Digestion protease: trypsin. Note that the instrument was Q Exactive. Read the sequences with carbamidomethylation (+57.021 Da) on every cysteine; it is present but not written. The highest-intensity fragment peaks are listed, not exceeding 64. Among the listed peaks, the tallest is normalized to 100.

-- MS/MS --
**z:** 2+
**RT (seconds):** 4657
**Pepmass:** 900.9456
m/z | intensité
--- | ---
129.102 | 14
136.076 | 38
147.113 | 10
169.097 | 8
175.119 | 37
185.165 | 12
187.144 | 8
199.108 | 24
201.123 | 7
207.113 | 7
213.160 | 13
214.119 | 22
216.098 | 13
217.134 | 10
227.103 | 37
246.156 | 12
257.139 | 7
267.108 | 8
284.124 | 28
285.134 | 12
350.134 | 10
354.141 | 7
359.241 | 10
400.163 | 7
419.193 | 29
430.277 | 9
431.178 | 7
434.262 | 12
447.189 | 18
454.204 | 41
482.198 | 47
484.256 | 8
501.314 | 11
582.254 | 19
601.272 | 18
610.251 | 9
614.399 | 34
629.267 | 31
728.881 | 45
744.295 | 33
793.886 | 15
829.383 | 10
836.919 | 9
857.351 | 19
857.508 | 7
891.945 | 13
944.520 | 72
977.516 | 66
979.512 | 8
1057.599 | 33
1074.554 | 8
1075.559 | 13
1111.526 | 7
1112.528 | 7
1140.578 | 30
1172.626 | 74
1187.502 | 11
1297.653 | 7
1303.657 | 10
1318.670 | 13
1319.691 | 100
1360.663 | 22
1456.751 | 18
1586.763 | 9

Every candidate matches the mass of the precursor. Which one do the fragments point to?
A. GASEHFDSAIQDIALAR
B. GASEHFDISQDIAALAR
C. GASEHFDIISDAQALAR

B

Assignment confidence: firm, 99%
Explained peaks:
175.12 y1
201.12 int(IS)
216.10 b3
246.16 y2
257.14 int(HF-CO)
267.11 int(EH)
285.13 int(HF)
354.14 int(SEH)
359.24 y3
400.16 int(HFD)
430.28 y4
454.20 a5
482.20 b5
501.31 y5
601.27 a6
614.40 y6
629.27 b6
728.88 y13^2
744.30 b7
836.92 y15^2
891.95 precursor-H2O^2
944.52 y9
1057.60 y10
1172.63 y11
1187.50 b11
1319.69 y12
1456.75 y13